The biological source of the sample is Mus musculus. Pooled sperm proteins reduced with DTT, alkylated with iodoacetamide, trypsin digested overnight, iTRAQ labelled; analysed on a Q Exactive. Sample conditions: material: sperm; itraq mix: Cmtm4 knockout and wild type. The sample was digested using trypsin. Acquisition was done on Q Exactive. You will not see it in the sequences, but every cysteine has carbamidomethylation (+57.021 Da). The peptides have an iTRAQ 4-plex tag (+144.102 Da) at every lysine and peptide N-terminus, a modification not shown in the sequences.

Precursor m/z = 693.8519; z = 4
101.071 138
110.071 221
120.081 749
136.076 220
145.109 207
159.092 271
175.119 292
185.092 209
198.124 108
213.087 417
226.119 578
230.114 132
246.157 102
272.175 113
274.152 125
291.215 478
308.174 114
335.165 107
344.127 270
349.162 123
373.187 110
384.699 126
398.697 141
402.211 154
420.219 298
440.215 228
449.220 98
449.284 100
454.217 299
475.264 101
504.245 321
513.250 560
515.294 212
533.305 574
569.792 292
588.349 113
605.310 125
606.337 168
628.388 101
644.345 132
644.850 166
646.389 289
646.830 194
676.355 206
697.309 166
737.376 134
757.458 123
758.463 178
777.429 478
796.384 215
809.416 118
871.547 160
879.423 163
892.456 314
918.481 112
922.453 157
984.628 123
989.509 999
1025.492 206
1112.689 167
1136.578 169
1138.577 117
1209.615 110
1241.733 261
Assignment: GHN(deam)GWVTQIATTPQFPDMILSASR (0.95)
Modified residues: deamidation on N3; Molecular formula: C120[13C]3H190N33[15N]O37S; Calculated monoisotopic mass: 2771.3823 Da; Precursor error: -1.4 ppm; Source protein: Small ribosomal subunit protein RACK1 (Rack1, P68040); Location: 13-36
Identified fragments:
175.119: y1
420.219: y4
533.305: y5
646.389: y6
777.429: y7
892.456: y8
989.509: y9
1136.578: y10
454.217: b3
349.162: b5++
796.384: b6
398.697: b6++
449.220: b7++
1025.492: b8
513.250: b8++
1138.577: b9
569.792: b9++
1209.615: b10
605.310: b10++
402.211: y4-H2O
515.294: y5-H2O
879.423: b7-H2O
440.215: b7-H2O++
504.245: b8-H2O++
646.830: b11-H2O++
185.092: PD-CO internal
198.124: PQ-CO internal
213.087: PD internal
226.119: PQ internal
230.114: TQ internal
344.127: PDM internal
373.187: PQF internal
101.071: imm(Q)
110.071: imm(H)
120.081: imm(F)
159.092: imm(W)
145.109: cleaved tag